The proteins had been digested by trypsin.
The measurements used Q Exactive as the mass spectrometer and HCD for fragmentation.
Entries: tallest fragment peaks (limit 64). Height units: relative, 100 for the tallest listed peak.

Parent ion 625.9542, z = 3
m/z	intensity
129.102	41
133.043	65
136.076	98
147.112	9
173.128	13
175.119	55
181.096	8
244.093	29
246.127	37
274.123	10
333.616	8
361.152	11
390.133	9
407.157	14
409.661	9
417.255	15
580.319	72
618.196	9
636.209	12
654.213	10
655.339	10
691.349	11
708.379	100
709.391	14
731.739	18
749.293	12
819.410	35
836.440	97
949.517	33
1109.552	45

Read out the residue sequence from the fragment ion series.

The precursor ion (m/z 625.9542, charge 3+) has a neutral mass of 1874.841 Da.

y series (read from the C-terminus; start 19.018, water plus a proton):
y1 175.119: +156.101 = R
y 417.255: +242.136 = possibly E + L/I, or K + N (order not shown)
y 580.319: +163.064 = Y
y 708.379: +128.060 = Q
y 836.440: +128.061 = Q
y 949.517: +113.077 = L/I
y 1109.552: +160.035 = C(+57.02)
From the end of the y ladder to the whole peptide (MH+): 766.30 = a gap of unknown composition

For the b series, read from the N-terminus and start from a proton (1.007):
b2 244.093: +243.086 = possibly D + Q, or E + N, or G + W (order not shown)
b3 407.157: +163.064 = Y
b5 654.213: +247.056 = possibly C(+57.02) + S (order not shown)

Across the two ladders, b 654.213 to the complement of y 1109.552: 113.09 = L/I

Partial sequence: [gap 243.086]Y[gap 247.056]LC[Carbamidomethyl]LQQY[gap 242.136]R. L stands for leucine or isoleucine, which have the same mass.

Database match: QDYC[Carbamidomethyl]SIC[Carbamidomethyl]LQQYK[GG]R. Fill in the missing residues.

243.086 = QD (calculated 243.086)
247.056 = C[Carbamidomethyl]S (calculated 247.063)
242.136 = K[GG] (calculated 242.138)
Calculated mass 1874.840 Da; observed 1874.841 Da.

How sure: secure
Explained peaks:
y4	708.38
imm. Y	136.08
y5	836.44
y3	580.32
imm. C(cam)	133.04
y1	175.12
y7	1109.55
internal IC[Carbamidomethyl]-CO	246.13
y5-NH3	819.41
y6	949.52
b2	244.09
y2	417.26
b3	407.16
b5-H2O	636.21
b6-H2O	749.29
y4-NH3	691.35
internal C[Carbamidomethyl]SI	361.15
y9^2	655.34
b5	654.21
internal IC[Carbamidomethyl]	274.12
b3-NH3	390.13